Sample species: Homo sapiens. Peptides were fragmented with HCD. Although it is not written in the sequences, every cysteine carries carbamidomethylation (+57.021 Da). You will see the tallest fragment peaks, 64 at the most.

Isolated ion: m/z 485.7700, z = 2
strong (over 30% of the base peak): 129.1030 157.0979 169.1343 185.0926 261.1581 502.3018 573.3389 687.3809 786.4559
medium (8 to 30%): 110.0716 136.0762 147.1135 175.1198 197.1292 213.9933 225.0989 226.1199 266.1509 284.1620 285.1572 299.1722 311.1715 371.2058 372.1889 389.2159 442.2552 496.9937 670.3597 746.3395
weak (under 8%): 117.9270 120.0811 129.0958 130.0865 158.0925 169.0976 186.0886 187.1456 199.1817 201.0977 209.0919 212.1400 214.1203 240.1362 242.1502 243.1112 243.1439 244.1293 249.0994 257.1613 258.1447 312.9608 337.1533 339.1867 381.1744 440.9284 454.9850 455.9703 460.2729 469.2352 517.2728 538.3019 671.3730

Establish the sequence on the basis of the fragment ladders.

The 2+ precursor at m/z 485.7700 corresponds to a neutral mass of 969.525 Da.

The y series is read from the C-terminus and starts from water plus a proton (19.018):
y1 147.1135: +128.0957 = K
y2 261.1581: +114.0446 = N
y3 389.2159: +128.0578 = Q
y4 502.3018: +113.0859 = L/I
y5 573.3389: +71.0371 = A
y6 687.3809: +114.0420 = N
y7 786.4559: +99.0750 = V
Difference between MH+ and the last y ion: 184.08 = a gap that could be P + S

Reading the b ions from the N-terminus, with a proton (1.007) as the start:
b2 185.0926: +184.0853 = a gap that could be P + S
b3 284.1620: +99.0694 = V

Sequence with mass gaps: <gap 184.0853>VNALQNK. L = Leu or Ile.

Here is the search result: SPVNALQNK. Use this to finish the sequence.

SP weighs 184.085, for the gap of 184.0853.
Calculated mass 969.524 Da; observed 969.525 Da.

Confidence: 0.99
Matched peaks:
129.1030	y1-H2O
130.0865	y1-NH3
147.1135	y1
157.0979	a2
158.0925	int(NA-CO)
169.1343	int(PV-CO)
185.0926	b2
186.0886	int(NA)
197.1292	int(PV)
214.1203	int(VN)
242.1502	int(LQ)
243.1112	int(QN)
243.1439	y4-NH3(2+)
244.1293	y2-NH3
261.1581	y2
266.1509	b3-H2O
284.1620	b3
285.1572	int(VNA)
299.1722	int(NAL)
311.1715	int(PVN)
371.2058	y3-H2O
372.1889	y3-NH3
381.1744	b4-NH3
389.2159	y3
442.2552	y8(2+)
502.3018	y4
573.3389	y5
670.3597	y6-NH3
687.3809	y6
786.4559	y7